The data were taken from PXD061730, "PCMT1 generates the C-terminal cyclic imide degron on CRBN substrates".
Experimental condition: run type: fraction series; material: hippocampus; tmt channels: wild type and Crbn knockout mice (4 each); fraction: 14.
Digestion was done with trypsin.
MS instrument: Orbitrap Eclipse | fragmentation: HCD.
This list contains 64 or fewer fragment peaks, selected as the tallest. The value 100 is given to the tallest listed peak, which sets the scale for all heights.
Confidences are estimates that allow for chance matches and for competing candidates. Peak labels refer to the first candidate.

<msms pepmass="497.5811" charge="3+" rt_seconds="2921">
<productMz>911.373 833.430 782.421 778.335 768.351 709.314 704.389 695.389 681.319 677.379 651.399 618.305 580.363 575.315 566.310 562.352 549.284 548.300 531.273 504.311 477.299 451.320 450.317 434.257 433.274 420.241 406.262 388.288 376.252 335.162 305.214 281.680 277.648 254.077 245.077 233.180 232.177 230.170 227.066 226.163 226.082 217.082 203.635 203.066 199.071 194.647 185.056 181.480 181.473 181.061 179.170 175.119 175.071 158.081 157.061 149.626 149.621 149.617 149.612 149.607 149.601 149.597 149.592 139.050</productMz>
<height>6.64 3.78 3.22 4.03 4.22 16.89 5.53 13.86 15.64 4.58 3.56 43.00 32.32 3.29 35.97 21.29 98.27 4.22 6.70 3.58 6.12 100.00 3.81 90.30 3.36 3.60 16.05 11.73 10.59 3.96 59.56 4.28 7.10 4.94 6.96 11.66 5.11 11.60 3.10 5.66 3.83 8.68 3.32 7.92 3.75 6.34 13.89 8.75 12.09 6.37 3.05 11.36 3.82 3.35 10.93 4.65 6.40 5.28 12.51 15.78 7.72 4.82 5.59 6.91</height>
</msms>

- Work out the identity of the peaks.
  y1 451.320, b2 549.284, b1 434.257, whole tag 305.214, y2 580.363, y2-H2O 562.352, b3 709.314, a1 406.262, a3 681.319, internal SD-H2O 185.056, y3 695.389, internal DE-CO 217.082, internal SD 203.066, internal DE 245.077, b2-H2O 531.273, b5 911.373, y1++ 226.163, y3-H2O 677.379, y2-H2O++ 281.680, b4-H2O 778.335, internal SD-CO 175.071, y4 782.421, internal DE-H2O 227.066

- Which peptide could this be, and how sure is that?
  (+304.21)-EDC(+57.02)SDEK(+304.21) (secure, 99%)

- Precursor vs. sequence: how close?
  The computed m/z is 497.5811; the error is therefore -0.1 ppm.

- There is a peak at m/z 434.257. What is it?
  At m/z 434.257 the ion is b1, which denotes the first residue (E), charge 1+.

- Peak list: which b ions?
  b1, b2, b3 and b5.